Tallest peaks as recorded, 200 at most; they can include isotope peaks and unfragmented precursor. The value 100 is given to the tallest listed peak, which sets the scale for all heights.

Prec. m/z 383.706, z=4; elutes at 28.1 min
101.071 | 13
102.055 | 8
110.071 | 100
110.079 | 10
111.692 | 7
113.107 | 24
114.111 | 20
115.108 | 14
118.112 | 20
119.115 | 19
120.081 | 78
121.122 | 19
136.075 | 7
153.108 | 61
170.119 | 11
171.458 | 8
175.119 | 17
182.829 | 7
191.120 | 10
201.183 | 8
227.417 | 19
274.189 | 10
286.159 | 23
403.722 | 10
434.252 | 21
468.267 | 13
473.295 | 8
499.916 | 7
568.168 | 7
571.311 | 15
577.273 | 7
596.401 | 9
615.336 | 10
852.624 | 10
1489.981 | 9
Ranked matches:
1. [iTRAQ8plex]-EHFAQFGHVR, confident, 99%
Elemental formula: C63[13C]7H102N21[15N]O17
Calculated mass: 1530.7998 Da
Intensity explained: 54%
Residues whose order the peaks leave open: F3-Q5, G7-H8
Fragment ions: immonium Q = 101.07, immonium E = 102.06, immonium H = 110.07, tag reporter = 113.11, tag reporter = 114.11, tag reporter = 115.11, tag reporter = 118.11, tag reporter = 119.12, tag reporter = 121.12, y1 = 175.12, y2 = 274.19, b2++ = 286.16, b1 = 434.25, y4 = 468.27, b2 = 571.31, y5 = 615.34

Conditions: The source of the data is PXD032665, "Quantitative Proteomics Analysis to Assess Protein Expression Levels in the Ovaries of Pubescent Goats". Sample origin: Capra hircus. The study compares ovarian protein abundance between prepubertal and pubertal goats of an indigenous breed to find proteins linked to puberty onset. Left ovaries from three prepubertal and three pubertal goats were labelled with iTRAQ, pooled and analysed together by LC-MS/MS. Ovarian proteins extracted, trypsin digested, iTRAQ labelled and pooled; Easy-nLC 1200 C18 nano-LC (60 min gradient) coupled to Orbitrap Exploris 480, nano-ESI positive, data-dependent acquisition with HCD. The proteins had been digested by trypsin.